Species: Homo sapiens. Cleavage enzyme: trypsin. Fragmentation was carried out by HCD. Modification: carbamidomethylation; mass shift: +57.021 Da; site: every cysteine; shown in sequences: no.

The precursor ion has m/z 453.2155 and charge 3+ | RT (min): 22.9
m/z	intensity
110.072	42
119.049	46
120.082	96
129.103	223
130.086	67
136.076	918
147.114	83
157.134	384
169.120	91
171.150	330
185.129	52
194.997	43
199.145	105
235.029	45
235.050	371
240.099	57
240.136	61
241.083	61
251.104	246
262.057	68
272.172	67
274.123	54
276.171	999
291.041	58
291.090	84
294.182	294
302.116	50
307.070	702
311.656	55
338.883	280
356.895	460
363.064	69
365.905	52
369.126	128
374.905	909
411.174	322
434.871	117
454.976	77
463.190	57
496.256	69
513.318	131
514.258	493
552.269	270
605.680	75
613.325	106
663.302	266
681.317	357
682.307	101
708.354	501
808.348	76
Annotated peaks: [(147.11, "y1 +K"), (294.18, "y2 +F"), (552.27, "y4 +EQ[Deamidated]"), (681.32, "y5 +E"), (514.26, "b4"), (129.10, "y1-H2O"), (130.09, "y1-NH3"), (276.17, "y2-H2O"), (663.30, "y5-H2O"), (240.14, "b2-NH3"), (496.26, "b4-H2O"), (120.08, "imm F"), (136.08, "imm Y")]
Likeliest peptide: KQQEYEEQ[Deamidated]FK [very strong]
PTMs: deamidation on Q8
Molecular formula: C60H88N14O22
Theoretical neutral mass: 1356.6198 Da
Error: +3.6 ppm
Bonds covered: 5 of 9
Species: Homo sapiens
Neutral mass: 1356.625 Da
Residues whose order the peaks leave open: K1-E4, E7-Q8